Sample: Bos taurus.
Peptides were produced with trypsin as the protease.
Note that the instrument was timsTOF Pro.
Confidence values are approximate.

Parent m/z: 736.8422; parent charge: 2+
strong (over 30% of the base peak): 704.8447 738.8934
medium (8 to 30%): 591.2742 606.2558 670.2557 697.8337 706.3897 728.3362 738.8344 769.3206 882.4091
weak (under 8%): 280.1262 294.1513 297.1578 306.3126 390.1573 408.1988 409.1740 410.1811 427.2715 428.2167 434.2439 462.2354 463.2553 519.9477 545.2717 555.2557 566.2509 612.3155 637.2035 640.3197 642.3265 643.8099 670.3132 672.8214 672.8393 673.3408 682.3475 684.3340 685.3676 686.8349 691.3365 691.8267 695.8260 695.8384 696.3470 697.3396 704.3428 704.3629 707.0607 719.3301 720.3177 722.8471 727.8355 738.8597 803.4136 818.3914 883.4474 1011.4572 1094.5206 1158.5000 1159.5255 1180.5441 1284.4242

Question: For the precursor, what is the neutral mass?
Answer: 1471.670 Da. Working: subtract the proton mass 1.00728 from the m/z, then multiply by 2.

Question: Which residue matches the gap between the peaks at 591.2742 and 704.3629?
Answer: Spacing 113.0887 -> leucine or isoleucine (L/I), residue mass 113.0841.

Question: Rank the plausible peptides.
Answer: [Acetyl]-SGKFEIVNM[Oxidation]DM[Oxidation]K
Certainty: 99%

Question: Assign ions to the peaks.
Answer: 294.1513 y2; 297.1578 b3-H2O; 409.1740 y3; 434.2439 a4; 462.2354 b4; 591.2742 b5; 606.2558 y5-CH4SO; 643.8099 y10++; 670.2557 y5; 704.3629 b6; 704.8447 p-CH4SO++; 727.8355 p-H2O++; 728.3362 p-NH3++; 769.3206 y6; 882.4091 y7; 1011.4572 y8; 1094.5206 y9-CH4SO; 1158.5000 y9